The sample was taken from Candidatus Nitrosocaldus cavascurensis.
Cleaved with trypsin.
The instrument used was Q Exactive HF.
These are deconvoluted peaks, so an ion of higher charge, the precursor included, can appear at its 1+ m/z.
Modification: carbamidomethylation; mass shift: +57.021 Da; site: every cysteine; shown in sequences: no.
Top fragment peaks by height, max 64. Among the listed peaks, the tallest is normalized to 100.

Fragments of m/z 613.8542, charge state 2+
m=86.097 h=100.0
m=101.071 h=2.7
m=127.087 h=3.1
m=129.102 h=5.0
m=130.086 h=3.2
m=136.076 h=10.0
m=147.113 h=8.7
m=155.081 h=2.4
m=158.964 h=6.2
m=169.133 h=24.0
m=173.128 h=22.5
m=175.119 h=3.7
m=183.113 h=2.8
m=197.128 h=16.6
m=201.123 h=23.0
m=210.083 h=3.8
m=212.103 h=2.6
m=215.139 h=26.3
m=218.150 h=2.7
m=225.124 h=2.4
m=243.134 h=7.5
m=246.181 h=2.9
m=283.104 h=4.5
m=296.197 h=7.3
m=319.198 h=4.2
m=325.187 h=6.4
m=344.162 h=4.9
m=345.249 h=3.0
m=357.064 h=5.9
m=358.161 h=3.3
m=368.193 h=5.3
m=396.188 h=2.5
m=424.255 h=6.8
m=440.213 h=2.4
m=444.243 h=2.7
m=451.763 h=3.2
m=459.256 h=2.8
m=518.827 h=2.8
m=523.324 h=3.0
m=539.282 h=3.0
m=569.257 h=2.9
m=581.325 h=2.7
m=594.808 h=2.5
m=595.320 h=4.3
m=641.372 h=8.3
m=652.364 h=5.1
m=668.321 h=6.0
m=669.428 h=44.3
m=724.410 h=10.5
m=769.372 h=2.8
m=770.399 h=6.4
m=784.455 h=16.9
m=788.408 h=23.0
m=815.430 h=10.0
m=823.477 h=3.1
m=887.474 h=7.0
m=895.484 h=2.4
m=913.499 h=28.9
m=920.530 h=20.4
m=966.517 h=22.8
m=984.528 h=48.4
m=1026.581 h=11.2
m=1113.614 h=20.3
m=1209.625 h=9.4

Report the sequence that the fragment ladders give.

The precursor has m/z 613.8542 and charge 2+, which gives a neutral mass of 1225.694 Da.

y-ion series, C-terminus onward, starting at 19.018 (water plus a proton):
y1 147.113: +128.095 = K
y2 246.181: +99.068 = V
y3 345.249: +99.068 = V
y? 669.428: +324.179 = a gap, left open
y? 784.455: +115.027 = D
y? 913.499: +129.044 = E
y? 1026.581: +113.082 = L/I
y? 1113.614: +87.033 = S
What remains between the final y ion and the whole peptide (MH+)? 113.09 = L/I

In the b series, reading runs from the N-terminus and begins at a proton (1.007):
b2 201.123: +200.116 = maybe L/I + S, or T + V; order not shown
b? 769.372: +568.249 = a gap, left open

Between the cleavages of b 769.372 and y 669.428, by the precursor mass: 211.09 = maybe N + P; order not shown
Between the cleavages of b 769.372 and y 345.249, by the precursor mass: 113.09 = L/I

Reading, N- to C-terminus: LSLED[gap 211.09]LVVK (unresolved stretches are given as masses). L is written for L/I.

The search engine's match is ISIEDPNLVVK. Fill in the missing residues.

The gap of 211.09 is PN, calculated 211.096.
Calculated mass 1225.692 Da; observed 1225.694 Da.

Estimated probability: 0.99
Marked peaks: y1 at 147.113, y2 at 246.181, y3 at 345.249, y6 at 669.428, y7 at 784.455, y8 at 913.499, y9 at 1026.581, y10 at 1113.614, b2 at 201.123, b7 at 769.372, y1-H2O at 129.102, y1-NH3 at 130.086, y8-H2O at 895.484, b2-H2O at 183.113, b3-H2O at 296.197, a2 at 173.128, internal PN at 212.103, internal IE-CO at 215.139, internal IE-H2O at 225.124, internal IE at 243.134, internal PNL at 325.187, internal IED at 358.161, internal PNLV at 424.255, internal DPNL at 440.213, internal PNLVV at 523.324, Imm-L/I at 86.097